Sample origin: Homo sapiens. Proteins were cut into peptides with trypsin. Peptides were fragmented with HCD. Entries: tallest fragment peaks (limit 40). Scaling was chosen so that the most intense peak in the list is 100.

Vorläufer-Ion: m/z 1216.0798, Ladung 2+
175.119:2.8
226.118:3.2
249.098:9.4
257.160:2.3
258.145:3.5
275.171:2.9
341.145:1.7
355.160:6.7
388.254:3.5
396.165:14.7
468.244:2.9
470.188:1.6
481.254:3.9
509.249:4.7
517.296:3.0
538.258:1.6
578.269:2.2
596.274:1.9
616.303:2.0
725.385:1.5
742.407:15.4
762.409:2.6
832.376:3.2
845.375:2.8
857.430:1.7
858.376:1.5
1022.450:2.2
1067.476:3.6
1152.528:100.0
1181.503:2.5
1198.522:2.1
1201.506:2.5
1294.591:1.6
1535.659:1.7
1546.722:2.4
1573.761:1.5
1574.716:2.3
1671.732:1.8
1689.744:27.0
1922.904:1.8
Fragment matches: 275.17 is y(2) +QK, 388.25 is y(3) +L, 517.30 is y(4) +E, 742.41 is y(6) +PQ, 857.43 is y(7) +D, 1922.90 is y(17), 249.10 is b(2) +[-17.0265]-QH, 396.17 is b(3) +F, 509.25 is b(4) +I, 596.27 is b(5) +S, 858.38 is b(7) +FD, 1574.72 is b(14), 1689.74 is b(15) +D, 845.38 is b(15) 2+, 1022.45 is b(18) 2+ +PQE, 257.16 is y(2)-H2O, 258.15 is y(2)-NH3, 725.39 is y(6)-NH3, 578.27 is b(5)-H2O, 1671.73 is b(15)-H2O, 481.25 is a(4), 1546.72 is a(14), 226.12 is internal PQ, 341.15 is internal DPQ, 355.16 is internal PQE, 468.24 is internal PQEL, 470.19 is internal DPQE
Candidate: [-17.0265]-QHFISFDTDRSGTVDPQELQK (confidence 0.99)
PTMs: cyclisation to pyroglutamate on the N-terminus; Formula: C106H159N29O37; Theoretical neutral mass: 2430.1452 Da; Precursor mass error: -0.0 ppm; Intensity explained: 50%; From protein: Sorcin (SRI, P30626); Species: Homo sapiens; Stretches of unproven order: Q1-H2, F6-D7, T8-V14, P16-Q17, Q20-K21